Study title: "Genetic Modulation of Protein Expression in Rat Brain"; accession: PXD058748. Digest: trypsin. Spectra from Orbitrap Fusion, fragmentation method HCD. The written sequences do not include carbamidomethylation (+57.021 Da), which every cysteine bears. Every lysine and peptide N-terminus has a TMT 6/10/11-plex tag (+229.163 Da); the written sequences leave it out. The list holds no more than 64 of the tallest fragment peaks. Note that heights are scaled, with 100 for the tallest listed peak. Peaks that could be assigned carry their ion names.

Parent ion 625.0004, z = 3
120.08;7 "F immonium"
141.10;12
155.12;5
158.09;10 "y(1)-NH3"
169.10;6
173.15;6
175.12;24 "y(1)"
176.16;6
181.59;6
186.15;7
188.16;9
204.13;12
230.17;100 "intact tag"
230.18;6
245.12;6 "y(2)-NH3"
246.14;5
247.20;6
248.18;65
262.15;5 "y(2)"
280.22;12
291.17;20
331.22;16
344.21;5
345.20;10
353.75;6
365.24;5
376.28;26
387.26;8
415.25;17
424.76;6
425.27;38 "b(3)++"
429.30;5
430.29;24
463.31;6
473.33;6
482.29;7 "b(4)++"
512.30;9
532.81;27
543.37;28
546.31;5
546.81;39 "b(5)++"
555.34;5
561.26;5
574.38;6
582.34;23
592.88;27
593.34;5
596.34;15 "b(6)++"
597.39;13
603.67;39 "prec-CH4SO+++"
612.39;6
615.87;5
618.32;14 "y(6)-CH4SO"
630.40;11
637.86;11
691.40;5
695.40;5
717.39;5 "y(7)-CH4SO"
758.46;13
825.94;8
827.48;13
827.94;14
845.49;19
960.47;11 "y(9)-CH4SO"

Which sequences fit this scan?
KFDNEVM[+15.9949]VSSSR [confident]

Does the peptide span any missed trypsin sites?
The number of missed sites is 1: after K1.